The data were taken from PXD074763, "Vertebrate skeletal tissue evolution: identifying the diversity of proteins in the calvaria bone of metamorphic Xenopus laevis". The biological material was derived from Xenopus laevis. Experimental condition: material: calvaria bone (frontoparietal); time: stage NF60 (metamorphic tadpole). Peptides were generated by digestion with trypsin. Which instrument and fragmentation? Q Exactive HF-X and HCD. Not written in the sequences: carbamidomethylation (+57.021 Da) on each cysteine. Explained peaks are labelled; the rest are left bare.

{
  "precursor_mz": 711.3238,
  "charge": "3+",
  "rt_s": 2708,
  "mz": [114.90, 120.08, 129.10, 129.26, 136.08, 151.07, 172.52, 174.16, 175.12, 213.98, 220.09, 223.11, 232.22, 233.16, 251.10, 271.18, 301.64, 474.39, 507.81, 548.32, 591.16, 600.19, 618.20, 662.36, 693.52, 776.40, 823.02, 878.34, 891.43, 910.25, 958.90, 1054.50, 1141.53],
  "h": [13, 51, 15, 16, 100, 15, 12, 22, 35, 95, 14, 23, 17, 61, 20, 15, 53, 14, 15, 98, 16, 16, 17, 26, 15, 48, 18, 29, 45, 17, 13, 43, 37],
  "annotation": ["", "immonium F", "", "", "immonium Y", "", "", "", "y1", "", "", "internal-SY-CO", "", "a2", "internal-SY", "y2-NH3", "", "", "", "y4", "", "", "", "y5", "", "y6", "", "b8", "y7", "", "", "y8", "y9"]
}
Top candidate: FLGSNDEDISYDNNPYIR
Estimated probability: 0.90
Elemental formula: C93H134N24O34; Precursor error: +0.1 ppm; Bonds covered: 8 of 17; Neutral mass: 2130.950 Da